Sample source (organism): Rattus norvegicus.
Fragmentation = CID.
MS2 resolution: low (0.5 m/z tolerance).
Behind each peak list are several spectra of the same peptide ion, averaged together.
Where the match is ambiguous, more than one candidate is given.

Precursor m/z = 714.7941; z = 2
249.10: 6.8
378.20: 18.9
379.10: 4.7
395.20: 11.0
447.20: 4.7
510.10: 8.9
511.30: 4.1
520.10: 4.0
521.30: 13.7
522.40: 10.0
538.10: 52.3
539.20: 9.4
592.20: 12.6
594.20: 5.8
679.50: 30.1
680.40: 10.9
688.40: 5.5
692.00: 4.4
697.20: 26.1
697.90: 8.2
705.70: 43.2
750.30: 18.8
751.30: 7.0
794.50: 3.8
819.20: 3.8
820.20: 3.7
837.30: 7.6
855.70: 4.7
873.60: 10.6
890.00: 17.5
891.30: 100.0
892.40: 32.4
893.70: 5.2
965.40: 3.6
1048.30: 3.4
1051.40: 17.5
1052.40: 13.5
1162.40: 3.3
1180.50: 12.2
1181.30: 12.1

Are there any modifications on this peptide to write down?
Yes, it bears cyclisation to pyroglutamate on Q1 and carbamidomethylation on C4.

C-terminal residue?
R, arginine.

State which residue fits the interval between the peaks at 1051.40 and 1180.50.
The difference is 129.10, which corresponds to glutamate (E), residue mass 129.04.

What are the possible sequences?
Q(-17.03)HEC(+57.02)PDSAGTSTR
Probability: 99%

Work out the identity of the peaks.
249.10 is b2, 378.20 is b3, 379.10 is b3 iso1, 447.20 is y4-17, 510.10 is a4, 520.10 is b4-18, 521.30 is y5, 538.10 is b4, 539.20 is b4 iso1, 592.20 is y6, 679.50 is y7, 680.40 is y7 iso1, 705.70 is prec-18^2+, 750.30 is b6, 751.30 is b6 iso1, 794.50 is y8, 819.20 is b7-18, 837.30 is b7, 891.30 is y9, 892.40 is y9 iso1, 965.40 is b9, 1048.30 is b10-18, 1051.40 is y10, 1052.40 is y10 iso1, 1162.40 is y11-18, 1180.50 is y11

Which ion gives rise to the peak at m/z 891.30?
m/z 891.30, ion y9, the last 9 residues (PDSAGTSTR), charge 1+.

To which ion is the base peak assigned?
You are looking at y9 at m/z 891.30, which corresponds to the last 9 residues (PDSAGTSTR), charge 1+.

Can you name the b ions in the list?
b2, b3, b4, b6, b7 and b9.